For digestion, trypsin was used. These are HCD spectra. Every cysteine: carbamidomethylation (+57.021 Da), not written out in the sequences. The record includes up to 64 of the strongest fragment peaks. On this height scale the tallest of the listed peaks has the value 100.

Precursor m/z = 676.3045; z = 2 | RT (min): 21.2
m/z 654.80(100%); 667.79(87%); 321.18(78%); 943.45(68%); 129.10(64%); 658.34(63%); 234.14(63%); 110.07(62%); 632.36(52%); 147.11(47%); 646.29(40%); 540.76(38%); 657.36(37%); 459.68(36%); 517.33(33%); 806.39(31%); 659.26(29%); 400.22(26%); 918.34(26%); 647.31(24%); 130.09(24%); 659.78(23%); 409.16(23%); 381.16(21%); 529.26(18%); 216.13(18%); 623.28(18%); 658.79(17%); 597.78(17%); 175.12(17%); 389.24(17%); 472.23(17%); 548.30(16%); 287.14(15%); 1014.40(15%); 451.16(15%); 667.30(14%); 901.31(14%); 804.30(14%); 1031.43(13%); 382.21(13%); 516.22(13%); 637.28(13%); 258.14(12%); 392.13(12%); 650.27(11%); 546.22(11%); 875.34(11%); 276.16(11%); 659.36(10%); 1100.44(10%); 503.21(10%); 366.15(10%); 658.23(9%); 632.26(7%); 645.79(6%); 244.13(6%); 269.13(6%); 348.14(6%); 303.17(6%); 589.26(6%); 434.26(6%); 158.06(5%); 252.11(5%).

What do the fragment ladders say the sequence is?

Precursor m/z 676.3045 at 2+ works out to 1350.594 Da neutral mass.

Reading the y ions from the C-terminus, with water plus a proton (19.018) as the start:
y1 147.11: +128.09 = K
y2 234.14: +87.03 = S
y3 321.18: +87.04 = S
y4 434.26: +113.08 = L/I
y5 548.30: +114.04 = N
y7 806.39: +258.09 = possibly E + E
y8 943.45: +137.06 = H
What remains between the final y ion and the whole peptide (MH+)? 408.15 = an unread stretch

From a start of one proton (1.007), the b ions read from the N-terminal end:
b1 158.06: +157.05 = N with the terminal +43.01
b3 409.16: +251.10 = a gap consistent with H + N
b4 546.22: +137.06 = H
b6 804.30: +258.08 = possibly E + E
b7 918.34: +114.04 = N
b8 1031.43: +113.09 = L/I
From: last b ion; to: whole peptide (MH+ - H2O); difference: 302.16 = an unread stretch

Combined: [Carbamyl]-N{251.10}H{258.08}NLSSK. These steps give only the mass of each gap. Any L could be I.

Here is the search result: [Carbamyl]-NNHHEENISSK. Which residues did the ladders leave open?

The gap of 251.10 is NH, calculated 251.102.
The gap of 258.08 is EE, calculated 258.085.
Total: 1350.591 Da calculated, 1350.594 Da from the precursor.

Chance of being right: 99%
Explained peaks: imm H at 110.07 | y1-H2O at 129.10 | y1-NH3 at 130.09 | y1 at 147.11 | b1 at 158.06 | y2-H2O at 216.13 | y2 at 234.14 | internal NH at 252.11 | y3-H2O at 303.17 | y3 at 321.18 | a3 at 381.16 | b3-NH3 at 392.13 | b3 at 409.16 | y4 at 434.26 | b7-NH3^2 at 451.16 | b7^2 at 459.68 | y8^2 at 472.23 | b8^2 at 516.22 | y9^2 at 540.76 | b4 at 546.22 | y5 at 548.30 | y10-NH3^2 at 589.26 | y10^2 at 597.78 | b5-NH3 at 658.23 | p-H2O^2 at 667.30 | p-NH3^2 at 667.79 | b6 at 804.30 | y7 at 806.39 | b7-NH3 at 901.31 | b7 at 918.34 | y8 at 943.45 | b8-NH3 at 1014.40 | b8 at 1031.43 | b9-H2O at 1100.44